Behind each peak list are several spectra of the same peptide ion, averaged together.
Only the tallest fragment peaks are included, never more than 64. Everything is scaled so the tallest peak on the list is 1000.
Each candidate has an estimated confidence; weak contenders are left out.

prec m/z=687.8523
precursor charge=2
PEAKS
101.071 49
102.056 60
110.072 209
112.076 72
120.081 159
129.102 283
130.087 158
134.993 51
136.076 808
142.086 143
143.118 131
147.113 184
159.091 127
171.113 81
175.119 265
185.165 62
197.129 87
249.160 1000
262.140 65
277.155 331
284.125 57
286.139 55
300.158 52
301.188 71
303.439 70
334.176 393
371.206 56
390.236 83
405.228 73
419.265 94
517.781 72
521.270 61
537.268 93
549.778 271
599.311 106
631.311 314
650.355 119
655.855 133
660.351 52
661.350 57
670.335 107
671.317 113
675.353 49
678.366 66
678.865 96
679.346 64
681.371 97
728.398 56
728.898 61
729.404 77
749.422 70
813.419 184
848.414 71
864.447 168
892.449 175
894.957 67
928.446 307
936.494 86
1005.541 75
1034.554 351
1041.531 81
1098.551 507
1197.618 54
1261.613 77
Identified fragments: 147.113 is y1 +K; 262.140 is y2 +D; 390.236 is y3 +K; 537.268 is y4 +M(ox); 650.355 is y5 +L; 813.419 is y6 +Y; 928.446 is y7 +D; 1041.531 is y8 +I; 521.270 is y8^2; 1098.551 is y9 +G; 549.778 is y9^2; 1261.613 is y10 +Y; 631.311 is y10^2; 277.155 is b2 +LY; 334.176 is b3 +G; 129.102 is y1-H2O; 130.087 is y1-NH3; 749.422 is y6-CH4SO; 864.447 is y7-CH4SO; 1034.554 is y9-CH4SO; 517.781 is y9-CH4SO^2; 1197.618 is y10-CH4SO; 599.311 is y10-CH4SO^2; 249.160 is a2; 655.855 is precursor-CH4SO^2; 679.346 is precursor-NH3^2; 143.118 is internal GI-CO; 171.113 is internal GI; 286.139 is internal GID; 136.076 is immonium Y
Potential peptides:
1. LYGIDYLM(ox)KDK 0.99
Molecular formula: C63H99N13O19S | Bonds covered: 10 of 10 | Species: Escherichia coli

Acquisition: Sample species: Escherichia coli. Ion dissociation was performed by HCD.